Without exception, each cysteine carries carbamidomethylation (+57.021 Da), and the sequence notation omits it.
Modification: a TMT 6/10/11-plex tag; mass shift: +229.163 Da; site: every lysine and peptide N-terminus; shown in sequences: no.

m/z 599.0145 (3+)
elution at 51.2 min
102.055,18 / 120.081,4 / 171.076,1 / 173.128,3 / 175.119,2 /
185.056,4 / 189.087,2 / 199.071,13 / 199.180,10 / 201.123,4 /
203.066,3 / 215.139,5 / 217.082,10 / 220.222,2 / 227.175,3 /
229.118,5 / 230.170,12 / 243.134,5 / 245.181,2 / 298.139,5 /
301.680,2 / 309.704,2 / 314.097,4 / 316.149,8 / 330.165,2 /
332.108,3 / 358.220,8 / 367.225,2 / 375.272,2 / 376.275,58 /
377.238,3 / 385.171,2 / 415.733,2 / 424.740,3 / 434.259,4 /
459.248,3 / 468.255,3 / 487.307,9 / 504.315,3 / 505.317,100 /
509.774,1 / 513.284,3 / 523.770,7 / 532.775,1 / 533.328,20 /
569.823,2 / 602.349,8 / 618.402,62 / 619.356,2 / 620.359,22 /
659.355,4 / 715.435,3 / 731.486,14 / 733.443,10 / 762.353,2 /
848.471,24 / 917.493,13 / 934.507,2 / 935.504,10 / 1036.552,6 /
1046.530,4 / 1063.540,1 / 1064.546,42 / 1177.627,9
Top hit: FGVSLDSELLEK - 99%
Modified residues: only the fixed ones; Theoretical neutral mass: 1794.0181 Da; Error: +2.0 ppm; Matched intensity: 89%; Protein: Putative nickel-responsive regulator (nikR, A0A6P1ZKT1); Precursor neutral mass: 1794.022 Da; Stretches of unproven order: none
Labelled peaks: E immonium at 102.055, F immonium at 120.081, int SL-28 at 173.128, int DS-18 at 185.056, int SE-28 at 189.087, int SE-18 at 199.071, int LL-28 at 199.180, int SL at 201.123, int DS at 203.066, int EL-28 at 215.139, int SE at 217.082, int LL at 227.175, int LD at 229.118, intact tag at 230.170, int EL at 243.134, int SLD-18 at 298.139, y3^2 at 309.704, int DSE-18 at 314.097, int SLD at 316.149, int SEL at 330.165, int DSE at 332.108, y1 at 376.275, b1 at 377.238, b2 at 434.259, y2-18 at 487.307, y2 at 505.317, b3 at 533.328, b4-18 at 602.349, y3 at 618.402, b4 at 620.359, b5-18 at 715.435, y4 at 731.486, b5 at 733.443, b6 at 848.471, b7-18 at 917.493, b7 at 935.504, a8 at 1036.552, b8-18 at 1046.530, b8 at 1064.546, b9 at 1177.627

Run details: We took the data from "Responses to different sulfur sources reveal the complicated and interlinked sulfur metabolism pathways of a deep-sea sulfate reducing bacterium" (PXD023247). Sample species: Oceanidesulfovibrio marinus. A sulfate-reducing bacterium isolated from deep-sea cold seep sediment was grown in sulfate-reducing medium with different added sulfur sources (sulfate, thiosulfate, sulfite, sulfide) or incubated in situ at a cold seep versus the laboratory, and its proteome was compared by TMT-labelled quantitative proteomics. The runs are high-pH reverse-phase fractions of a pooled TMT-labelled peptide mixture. Sample details: run type: fraction series; strain: CS1; material: cells. Enzyme: trypsin. MS instrument: Q Exactive Plus | fragmentation: HCD.